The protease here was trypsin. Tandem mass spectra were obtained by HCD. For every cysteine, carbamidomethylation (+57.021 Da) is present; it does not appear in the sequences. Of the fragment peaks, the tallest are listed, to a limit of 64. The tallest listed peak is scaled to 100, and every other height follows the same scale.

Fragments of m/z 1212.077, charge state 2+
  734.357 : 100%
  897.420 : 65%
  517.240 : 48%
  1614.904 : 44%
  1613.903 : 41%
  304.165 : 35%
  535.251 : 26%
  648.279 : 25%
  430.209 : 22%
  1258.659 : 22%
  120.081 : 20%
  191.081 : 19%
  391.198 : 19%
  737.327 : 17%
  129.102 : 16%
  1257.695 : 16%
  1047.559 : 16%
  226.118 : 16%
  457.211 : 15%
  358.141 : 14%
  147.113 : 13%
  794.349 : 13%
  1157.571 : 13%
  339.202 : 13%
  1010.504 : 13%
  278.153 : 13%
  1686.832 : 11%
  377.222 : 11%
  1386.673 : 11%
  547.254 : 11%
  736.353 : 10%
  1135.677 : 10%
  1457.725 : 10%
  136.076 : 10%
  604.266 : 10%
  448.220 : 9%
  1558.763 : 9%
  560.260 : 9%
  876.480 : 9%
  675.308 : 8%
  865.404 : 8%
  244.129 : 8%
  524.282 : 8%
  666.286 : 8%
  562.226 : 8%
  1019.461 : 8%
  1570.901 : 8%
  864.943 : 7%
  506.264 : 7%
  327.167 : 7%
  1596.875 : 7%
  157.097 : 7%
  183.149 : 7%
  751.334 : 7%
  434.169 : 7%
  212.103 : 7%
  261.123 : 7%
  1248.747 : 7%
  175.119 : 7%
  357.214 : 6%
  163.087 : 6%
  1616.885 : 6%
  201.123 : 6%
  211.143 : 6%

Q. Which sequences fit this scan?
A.
  [Carbamyl]-FISGSMAGATAQTFIYPMEVMK (secure)

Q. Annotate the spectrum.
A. 120.081 F immonium, 129.102 y1-H2O, 136.076 Y immonium, 147.113 y1, 163.087 a1, 191.081 b1, 201.123 internal IS, 226.118 internal ATA-H2O, 244.129 internal ATA, 261.123 y2-NH3, 278.153 y2, 304.165 b2, 358.141 internal PME, 377.222 y3, 391.198 b3, 430.209 b4-H2O, 448.220 b4, 457.211 internal PMEV, 506.264 y4, 517.240 b5-H2O, 535.251 b5, 648.279 b6-H2O, 666.286 b6, 734.357 y6, 737.327 b7, 794.349 b8, 897.420 y7, 1010.504 y8, 1019.461 b11-H2O, 1157.571 y9, 1386.673 y11, 1457.725 y12, 1558.763 y13, 1686.832 y15

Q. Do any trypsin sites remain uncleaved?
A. Count: 0.

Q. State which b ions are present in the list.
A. b1, b2, b3, b4, b5, b6, b7 and b8.